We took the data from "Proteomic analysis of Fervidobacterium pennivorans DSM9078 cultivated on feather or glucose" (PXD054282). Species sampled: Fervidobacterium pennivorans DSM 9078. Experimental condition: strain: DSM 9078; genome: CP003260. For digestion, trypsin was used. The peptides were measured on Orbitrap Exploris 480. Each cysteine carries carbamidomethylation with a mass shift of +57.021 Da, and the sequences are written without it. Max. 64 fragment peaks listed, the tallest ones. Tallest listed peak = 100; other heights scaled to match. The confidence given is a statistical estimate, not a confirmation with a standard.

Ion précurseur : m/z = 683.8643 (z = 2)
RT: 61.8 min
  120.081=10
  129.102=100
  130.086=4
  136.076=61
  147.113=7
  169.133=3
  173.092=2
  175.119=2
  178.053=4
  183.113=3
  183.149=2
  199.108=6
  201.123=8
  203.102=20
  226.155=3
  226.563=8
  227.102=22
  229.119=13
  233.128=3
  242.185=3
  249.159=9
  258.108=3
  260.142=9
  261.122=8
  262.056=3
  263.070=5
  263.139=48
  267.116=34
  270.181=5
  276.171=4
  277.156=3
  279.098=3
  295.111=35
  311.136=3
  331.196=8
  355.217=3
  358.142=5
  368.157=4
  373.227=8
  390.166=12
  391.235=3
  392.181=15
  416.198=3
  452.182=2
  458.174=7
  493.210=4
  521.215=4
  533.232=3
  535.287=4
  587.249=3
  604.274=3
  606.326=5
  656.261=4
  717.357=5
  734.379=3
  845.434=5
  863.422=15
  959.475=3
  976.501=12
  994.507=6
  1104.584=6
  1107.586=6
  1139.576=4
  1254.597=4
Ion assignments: 120.081 is immonium F | 260.142 is b2 | 263.139 is y2 | 355.217 is b3-H2O | 373.227 is b3 | 391.235 is y3 | 416.198 is internal-MGNL | 863.422 is b8 | 959.475 is b9-NH3 | 976.501 is b9 | 994.507 is y9 | 1104.584 is b10 | 1107.586 is y10
Best match: MKLSTMGNLKPF - fair